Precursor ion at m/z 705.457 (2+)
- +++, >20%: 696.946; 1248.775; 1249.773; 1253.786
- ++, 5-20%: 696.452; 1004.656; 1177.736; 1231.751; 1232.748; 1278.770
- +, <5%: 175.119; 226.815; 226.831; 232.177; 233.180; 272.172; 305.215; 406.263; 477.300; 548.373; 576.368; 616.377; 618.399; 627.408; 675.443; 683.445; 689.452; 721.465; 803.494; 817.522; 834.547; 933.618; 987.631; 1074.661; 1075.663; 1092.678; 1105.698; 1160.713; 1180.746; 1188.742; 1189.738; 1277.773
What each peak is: 175.119 is y1, 721.465 is y3, 834.547 is y4, 933.618 is y5, 1004.656 is y6, 406.263 is b1, 477.300 is b2, 576.368 is b3, 689.452 is b4, 803.494 is b5, 618.399 is b6^2, 817.522 is y4-NH3, 987.631 is y6-NH3, 548.373 is a3, 696.452 is precursor-H2O^2, 696.946 is precursor-NH3^2, 305.215 is tag ion
Best hit: (+304.21)-TAVINK(+304.21)R
Chance of being right: 99%
Modified residues: a TMTpro tag on the N-terminus and a TMTpro tag on K6
Elemental formula: C50[13C]14H114N14[15N]4O16
Cleavages seen: 6 of 6
Measured neutral mass: 1408.899 Da

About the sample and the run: Proteins were proteolysed with trypsin. Analysis was carried out on Orbitrap Fusion Lumos.